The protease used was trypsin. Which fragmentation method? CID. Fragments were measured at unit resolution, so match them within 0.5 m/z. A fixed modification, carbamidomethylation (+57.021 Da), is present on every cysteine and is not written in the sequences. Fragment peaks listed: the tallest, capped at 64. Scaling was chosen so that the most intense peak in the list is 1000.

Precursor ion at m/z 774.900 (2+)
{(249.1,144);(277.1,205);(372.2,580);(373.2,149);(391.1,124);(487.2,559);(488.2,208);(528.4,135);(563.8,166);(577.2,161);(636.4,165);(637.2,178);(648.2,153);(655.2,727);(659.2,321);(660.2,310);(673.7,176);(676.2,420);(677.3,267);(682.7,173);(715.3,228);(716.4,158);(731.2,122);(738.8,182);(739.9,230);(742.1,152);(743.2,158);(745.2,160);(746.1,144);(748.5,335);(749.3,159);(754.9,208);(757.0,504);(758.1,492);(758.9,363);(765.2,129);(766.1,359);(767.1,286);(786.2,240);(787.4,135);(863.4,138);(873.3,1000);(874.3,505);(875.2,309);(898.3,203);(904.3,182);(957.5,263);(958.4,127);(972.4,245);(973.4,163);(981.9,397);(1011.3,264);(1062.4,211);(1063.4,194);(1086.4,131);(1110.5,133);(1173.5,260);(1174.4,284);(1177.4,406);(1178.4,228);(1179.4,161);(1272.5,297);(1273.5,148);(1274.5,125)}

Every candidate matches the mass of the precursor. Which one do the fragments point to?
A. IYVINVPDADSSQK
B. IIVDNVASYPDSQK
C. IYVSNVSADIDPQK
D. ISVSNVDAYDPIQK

Pick C, IYVSNVSADIDPQK. Ion types: b and y; matched: 6 for A, 1 for B, 16 for C and 3 for D.

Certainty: 99%
Matched peaks: 873.3 y8, 372.2 y3, 487.2 y4, 874.3 y8 13C, 676.2 b6, 1177.4 b11, 766.1 prec-18^2, 659.2 b6-17, 1272.5 y12, 1173.5 y11, 972.4 y9, 786.2 y7, 715.3 y6, 1178.4 b11 13C, 1062.4 b10, 488.2 y4 13C, 277.1 b2, 973.4 y9 13C, 577.2 b5, 745.2 b7-18, 648.2 a6, 373.2 y3 13C, 1273.5 y12 13C, 249.1 a2, 787.4 y7 13C, 1086.4 y10